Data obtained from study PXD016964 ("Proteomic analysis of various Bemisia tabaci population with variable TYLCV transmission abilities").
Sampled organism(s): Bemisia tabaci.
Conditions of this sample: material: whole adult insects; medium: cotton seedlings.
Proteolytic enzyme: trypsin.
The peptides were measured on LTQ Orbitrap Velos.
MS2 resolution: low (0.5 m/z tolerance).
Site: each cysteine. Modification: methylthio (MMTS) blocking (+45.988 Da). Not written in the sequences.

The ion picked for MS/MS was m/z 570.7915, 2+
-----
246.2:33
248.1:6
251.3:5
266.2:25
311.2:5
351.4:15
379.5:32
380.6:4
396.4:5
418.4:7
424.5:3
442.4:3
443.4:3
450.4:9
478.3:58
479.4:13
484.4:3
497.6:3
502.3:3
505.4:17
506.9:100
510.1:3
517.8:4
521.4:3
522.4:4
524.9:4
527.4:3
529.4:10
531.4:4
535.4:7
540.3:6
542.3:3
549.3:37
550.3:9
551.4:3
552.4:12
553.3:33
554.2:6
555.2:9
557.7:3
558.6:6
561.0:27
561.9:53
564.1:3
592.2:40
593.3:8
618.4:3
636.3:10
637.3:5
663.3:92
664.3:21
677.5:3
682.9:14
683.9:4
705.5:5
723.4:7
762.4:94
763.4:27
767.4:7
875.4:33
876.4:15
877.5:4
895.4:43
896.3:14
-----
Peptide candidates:
#1 AGHLVASSGDAR, 0.99
Protein: Uncharacterized protein (BEMITA_LOCUS7803, A0A9P0AEA2)
Location: 502-513
Organism: Bemisia tabaci
Order taken from the database: A1-G2, G9-D10, A11-R12
Assigned peaks: y2 at 246.2; y5 at 505.4; y6 at 592.2; y7 at 663.3; y8 at 762.4; y9 at 875.4; y10^2+ at 506.9; b3 at 266.2; b5 at 478.3; b6 at 549.3; b7 at 636.3; b8 at 723.4; b10 at 895.4; b3-18 at 248.1; p-18^2+ at 561.9; b5 M+1 at 479.4; b6 M+1 at 550.3; y6 M+1 at 593.3; b7 M+1 at 637.3; y7 M+1 at 664.3; y8 M+1 at 763.4; y9 M+1 at 876.4; b10 M+1 at 896.3